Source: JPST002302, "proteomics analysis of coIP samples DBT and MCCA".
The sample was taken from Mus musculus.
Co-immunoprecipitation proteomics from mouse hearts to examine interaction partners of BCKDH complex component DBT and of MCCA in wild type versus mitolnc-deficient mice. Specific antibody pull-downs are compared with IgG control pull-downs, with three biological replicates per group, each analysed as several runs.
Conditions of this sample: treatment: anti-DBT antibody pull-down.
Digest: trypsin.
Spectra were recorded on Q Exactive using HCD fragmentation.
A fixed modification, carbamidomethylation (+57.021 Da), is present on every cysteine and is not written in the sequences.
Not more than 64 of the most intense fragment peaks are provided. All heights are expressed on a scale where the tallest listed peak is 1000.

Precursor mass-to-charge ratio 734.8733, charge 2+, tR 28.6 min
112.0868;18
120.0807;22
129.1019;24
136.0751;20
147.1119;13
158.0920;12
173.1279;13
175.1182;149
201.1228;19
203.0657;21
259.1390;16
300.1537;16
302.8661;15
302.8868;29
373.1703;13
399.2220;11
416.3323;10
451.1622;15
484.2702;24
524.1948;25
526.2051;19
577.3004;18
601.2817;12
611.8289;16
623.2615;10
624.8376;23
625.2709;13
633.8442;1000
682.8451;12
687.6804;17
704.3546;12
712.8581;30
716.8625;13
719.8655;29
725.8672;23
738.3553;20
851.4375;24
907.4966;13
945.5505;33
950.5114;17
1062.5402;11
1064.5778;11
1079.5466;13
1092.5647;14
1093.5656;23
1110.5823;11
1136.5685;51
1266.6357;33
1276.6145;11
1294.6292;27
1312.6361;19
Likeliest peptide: SDIGEVILVGGMTR with a sodium ion in place of a proton (+21.982 Da) (unlocalised)
Conf.: good
Protein: Stress-70 protein, mitochondrial (Hspa9, P38647) | Location: 378-391 | Organism: Mus musculus | Measured neutral mass: 1467.732 Da
Interpreted peaks: 112.09 = imm R-NH3, 158.09 = y_1-NH3, 175.12 = y_1, 203.07 = b_2, 259.14 = y_2-NH3, 373.17 = b_4, 524.19 = b_5, 577.30 = y_11^2+, 623.26 = b_6, 624.84 = y_12-H2O^2+, 633.84 = y_12^2+, 682.85 = y_13-NH3^2+, 725.87 = parent-H2O^2+, 945.55 = y_9, 1062.54 = b_11, 1079.55 = y_10-NH3, 1136.57 = y_11-NH3, 1266.64 = a_13, 1276.61 = b_13-H2O, 1294.63 = b_13